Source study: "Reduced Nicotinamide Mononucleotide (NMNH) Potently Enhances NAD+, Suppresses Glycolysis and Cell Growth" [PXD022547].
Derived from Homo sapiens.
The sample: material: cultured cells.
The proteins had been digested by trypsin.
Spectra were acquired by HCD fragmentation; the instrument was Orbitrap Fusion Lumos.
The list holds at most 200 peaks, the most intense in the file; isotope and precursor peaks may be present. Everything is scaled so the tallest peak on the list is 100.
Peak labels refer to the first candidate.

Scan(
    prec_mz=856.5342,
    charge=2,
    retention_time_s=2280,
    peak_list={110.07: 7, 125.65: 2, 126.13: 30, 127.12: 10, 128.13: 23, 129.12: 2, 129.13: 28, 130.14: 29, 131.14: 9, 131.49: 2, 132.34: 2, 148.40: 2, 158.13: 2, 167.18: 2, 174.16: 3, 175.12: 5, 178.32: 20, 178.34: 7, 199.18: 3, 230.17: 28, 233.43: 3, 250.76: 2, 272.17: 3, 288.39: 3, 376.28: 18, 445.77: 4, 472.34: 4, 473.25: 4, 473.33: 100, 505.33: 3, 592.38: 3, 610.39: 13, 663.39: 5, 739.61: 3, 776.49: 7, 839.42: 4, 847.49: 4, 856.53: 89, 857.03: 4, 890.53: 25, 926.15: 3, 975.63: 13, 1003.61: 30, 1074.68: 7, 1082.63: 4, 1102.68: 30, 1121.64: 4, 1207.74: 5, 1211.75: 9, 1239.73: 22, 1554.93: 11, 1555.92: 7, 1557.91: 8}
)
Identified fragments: 110.07 immonium H, 126.13 reporter, 127.12 reporter, 128.13 reporter, 129.13 reporter, 130.14 reporter, 131.14 reporter, 230.17 cleaved tag, 376.28 y1, 445.77 b6++, 473.33 y2, 505.33 b2, 592.38 y3-H2O, 610.39 y3, 663.39 b4, 776.49 b5, 890.53 b6, 1003.61 b7, 1074.68 a8, 1102.68 b8, 1207.74 y9, 1211.75 a9, 1239.73 b9
Proposed peptide: K[TMT6plex]FGTINIVHPK[TMT6plex], probability 0.60; alternatively [TMT6plex]-KFGTINIVHPK[TMT6plex], probability 0.35
Too few site-determining ions to place the modification firmly.
Protein match: Phosphoserine aminotransferase (PSAT1, Q9Y617) | Protein positions: 117-127